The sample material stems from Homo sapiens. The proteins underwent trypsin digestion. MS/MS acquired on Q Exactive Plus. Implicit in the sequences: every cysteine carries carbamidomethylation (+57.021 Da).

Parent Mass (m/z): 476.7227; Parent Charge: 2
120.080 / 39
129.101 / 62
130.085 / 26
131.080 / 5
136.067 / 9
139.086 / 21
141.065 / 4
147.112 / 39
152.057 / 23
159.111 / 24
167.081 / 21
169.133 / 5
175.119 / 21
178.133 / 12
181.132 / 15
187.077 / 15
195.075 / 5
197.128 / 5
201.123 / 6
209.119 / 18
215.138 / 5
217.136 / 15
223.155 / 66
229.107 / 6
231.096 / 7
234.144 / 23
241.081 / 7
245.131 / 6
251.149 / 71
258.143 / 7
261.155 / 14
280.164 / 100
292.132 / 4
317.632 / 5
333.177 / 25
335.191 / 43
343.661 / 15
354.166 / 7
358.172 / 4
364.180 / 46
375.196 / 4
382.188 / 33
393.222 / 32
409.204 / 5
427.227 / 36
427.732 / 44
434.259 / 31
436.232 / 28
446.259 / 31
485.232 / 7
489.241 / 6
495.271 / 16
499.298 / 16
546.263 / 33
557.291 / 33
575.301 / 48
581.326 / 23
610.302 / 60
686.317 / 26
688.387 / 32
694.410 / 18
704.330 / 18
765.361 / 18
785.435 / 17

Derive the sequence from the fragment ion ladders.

The precursor's neutral mass is 951.431 Da, given m/z 476.7227 and charge 2+.

Beginning at water plus a proton (19.018), read the y ions from the C-terminus:
y1 147.112: +128.094 = K
y 333.177: +186.065 = maybe W, or A + D, or E + G; order not shown
y 446.259: +113.082 = L/I
y 575.301: +129.042 = E
y 688.387: +113.086 = L/I
y 785.435: +97.048 = P
From the last y ion to the intact peptide (MH+): 167.00 = S(+79.97)

Partial sequence: S(+79.97)PLEL[186.065 Da]K. L = Leu or Ile.

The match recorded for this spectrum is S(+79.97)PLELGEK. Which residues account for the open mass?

The gap of 186.065 is GE, calculated 186.064.
The whole peptide comes to 951.431 Da, against 951.431 measured.

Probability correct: 99%
Fragment annotation:
* 280.164 = b3-H3PO4
* 129.101 = y1-H2O
* 575.301 = y5
* 427.732 = precursor-H3PO4 2+
* 147.112 = y1
* 557.291 = y5-H2O
* 393.222 = y7 2+
* 688.387 = y6
* 446.259 = y4
* 130.085 = y1-NH3
* 333.177 = y3
* 167.081 = b2-H3PO4
* 785.435 = y7
* 258.143 = y2-H2O
* 409.204 = b4-H3PO4